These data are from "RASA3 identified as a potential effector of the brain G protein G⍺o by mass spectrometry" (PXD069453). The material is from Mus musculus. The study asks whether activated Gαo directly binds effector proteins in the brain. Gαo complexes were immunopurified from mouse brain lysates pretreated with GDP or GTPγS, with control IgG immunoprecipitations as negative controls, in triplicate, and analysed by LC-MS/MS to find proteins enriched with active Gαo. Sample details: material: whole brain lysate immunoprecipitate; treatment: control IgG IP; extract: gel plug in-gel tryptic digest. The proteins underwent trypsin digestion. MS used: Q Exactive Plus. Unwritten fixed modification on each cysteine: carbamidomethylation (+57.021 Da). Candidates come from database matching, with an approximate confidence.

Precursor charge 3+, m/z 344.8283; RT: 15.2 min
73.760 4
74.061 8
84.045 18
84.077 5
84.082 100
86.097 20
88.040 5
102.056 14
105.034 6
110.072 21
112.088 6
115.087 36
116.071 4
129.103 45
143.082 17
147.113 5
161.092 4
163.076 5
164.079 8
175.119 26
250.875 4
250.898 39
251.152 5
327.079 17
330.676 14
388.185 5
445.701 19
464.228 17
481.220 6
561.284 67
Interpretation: AADDAERER
Confidence: 99%
PTMs: none
Molecular formula: C39H65N15O18
Monoisotopic mass: 1031.4632 Da
Error: -0.1 ppm
Explained intensity: 30%
Cleavages seen: 5 of 8
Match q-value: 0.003
Residues the ladder does not order: A5-E8
Identified fragments: 84.045: immonium E-H2O | 88.040: immonium D | 102.056: immonium E | 112.088: immonium R-NH3 | 115.087: a2 | 143.082: b2 | 175.119: y1 | 330.676: y5 2+ | 388.185: y6 2+ | 445.701: y7 2+ | 481.220: y8 2+